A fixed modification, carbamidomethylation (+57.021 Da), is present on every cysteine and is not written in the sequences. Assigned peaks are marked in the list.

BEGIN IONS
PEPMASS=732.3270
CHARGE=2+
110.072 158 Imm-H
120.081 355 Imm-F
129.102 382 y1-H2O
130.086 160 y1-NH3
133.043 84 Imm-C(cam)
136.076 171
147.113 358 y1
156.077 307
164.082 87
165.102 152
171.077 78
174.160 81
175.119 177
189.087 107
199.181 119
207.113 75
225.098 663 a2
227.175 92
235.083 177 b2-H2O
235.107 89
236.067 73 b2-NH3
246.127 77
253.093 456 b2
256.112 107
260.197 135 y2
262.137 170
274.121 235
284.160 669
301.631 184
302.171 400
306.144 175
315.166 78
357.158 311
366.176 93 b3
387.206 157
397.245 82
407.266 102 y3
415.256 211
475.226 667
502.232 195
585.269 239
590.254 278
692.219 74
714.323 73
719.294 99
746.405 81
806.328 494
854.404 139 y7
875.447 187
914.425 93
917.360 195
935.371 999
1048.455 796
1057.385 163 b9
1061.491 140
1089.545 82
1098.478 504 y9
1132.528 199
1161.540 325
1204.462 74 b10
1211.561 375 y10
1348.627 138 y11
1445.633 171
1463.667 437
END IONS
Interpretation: N[+0.9840]HIDECSAEFLK, probability 0.50; or N[+0.9840]HIDECSAEFIK, probability 0.50
Mass alone cannot separate the I and L versions.

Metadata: Sample species: Xenopus laevis. Sample details: material: calvaria bone (frontoparietal); time: stage NF60 (metamorphic tadpole). The proteins underwent trypsin digestion. Instrument for these spectra: Q Exactive HF-X. Note that fragments of known charge are reported as if singly charged.